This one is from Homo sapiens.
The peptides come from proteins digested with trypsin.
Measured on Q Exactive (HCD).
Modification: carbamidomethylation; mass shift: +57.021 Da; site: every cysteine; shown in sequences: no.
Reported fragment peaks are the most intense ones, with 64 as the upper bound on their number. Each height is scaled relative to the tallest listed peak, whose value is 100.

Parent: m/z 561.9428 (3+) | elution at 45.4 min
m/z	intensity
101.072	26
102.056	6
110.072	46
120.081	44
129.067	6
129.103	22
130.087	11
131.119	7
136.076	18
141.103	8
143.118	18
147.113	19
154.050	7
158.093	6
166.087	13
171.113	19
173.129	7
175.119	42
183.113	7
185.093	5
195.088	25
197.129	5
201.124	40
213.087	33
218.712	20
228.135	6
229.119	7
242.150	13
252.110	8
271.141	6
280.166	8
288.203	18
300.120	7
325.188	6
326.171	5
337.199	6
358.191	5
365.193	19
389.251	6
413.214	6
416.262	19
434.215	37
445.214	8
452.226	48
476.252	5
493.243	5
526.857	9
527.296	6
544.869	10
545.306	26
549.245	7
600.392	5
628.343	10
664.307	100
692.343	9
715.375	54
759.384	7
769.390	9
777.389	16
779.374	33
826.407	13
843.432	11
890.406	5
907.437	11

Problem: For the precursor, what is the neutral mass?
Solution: Take the m/z, subtract 1.00728, multiply what remains by 3, and you get 1682.807 Da.

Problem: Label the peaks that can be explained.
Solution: {"imm. Q": 101.072, "imm. E": 102.056, "imm. H": 110.072, "int GL-CO": 143.118, "y1-NH3": 158.093, "int GL": 171.113, "int LS-CO": 173.129, "y1": 175.119, "int LS-H2O": 183.113, "int SP": 185.093, "b2": 195.088, "int LS": 201.124, "int PD": 213.087, "int GGL": 228.135, "int DL": 229.119, "int LQ": 242.150, "b3": 252.110, "y2": 288.203, "int SPD": 300.120, "int PDL": 326.171, "a4": 337.199, "b4": 365.193, "y3": 416.262, "b5-H2O": 434.215, "y7-H2O²⁺": 445.214, "b5": 452.226, "y4-H2O": 527.296, "y4": 545.306, "y5-CH4SO": 628.343, "b7": 664.307, "y5": 692.343, "y6-CH4SO": 715.375, "b8-H2O": 759.384, "b8": 777.389, "y6": 779.374, "y7-CH4SO": 843.432, "y7-NH3": 890.406, "y7": 907.437}

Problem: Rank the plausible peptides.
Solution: HGGLSPDLQSM(+15.99)EQIR (confidence 0.99)

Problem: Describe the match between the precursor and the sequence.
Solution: theoretical_mz=561.9421; error=+1.2 ppm.